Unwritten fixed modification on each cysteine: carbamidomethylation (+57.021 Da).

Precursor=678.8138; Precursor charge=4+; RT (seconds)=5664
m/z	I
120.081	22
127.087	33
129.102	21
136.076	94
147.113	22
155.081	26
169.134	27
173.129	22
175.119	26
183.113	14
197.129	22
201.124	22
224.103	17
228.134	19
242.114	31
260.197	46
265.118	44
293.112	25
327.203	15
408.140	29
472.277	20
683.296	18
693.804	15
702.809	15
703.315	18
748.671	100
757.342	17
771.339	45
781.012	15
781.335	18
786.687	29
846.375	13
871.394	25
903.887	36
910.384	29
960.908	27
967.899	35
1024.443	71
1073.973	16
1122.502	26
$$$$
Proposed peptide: GPSLNPVLDYDHGSRSQESGYYDR
Assignment confidence: 90%
Also possible: n/a
Modifications: none
Protein match: Matrin-3 (MATR3, P43243)
Position in protein: 193-216
Protein's organism: Homo sapiens
Measured neutral mass: 2711.226 Da
Order not shown by the fragments: G1-P2, Y10-D11, G13-D23
Explained peaks:
748.671 y_19^3+
136.076 Y immonium
1024.443 y_17^2+
771.339 y_13^2+
967.899 y_16^2+
127.087 a_2
242.114 b_3
910.384 y_15^2+
786.687 y_20^3+
169.134 internal-PV-CO
155.081 b_2
175.119 y_1
1122.502 y_19^2+
197.129 internal-PV
201.124 internal-SL
173.129 internal-SL-CO
228.134 internal-LN
683.296 y_17^3+
703.315 y_12^2+ isotope
224.103 b_3-H2O
1073.973 y_18^2+
693.804 y_12-H2O^2+
702.809 y_12^2+
183.113 internal-SL-H2O

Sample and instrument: The biological material was derived from Homo sapiens. Experimental condition: material: prostate tissue, FFPE radical prostatectomy; extract: whole cell protein extract, FASP digest; method: super-SILAC spike-in, SAX fractionation, Q Exactive. Proteins were subjected to digestion with trypsin. Fragmentation technique: HCD.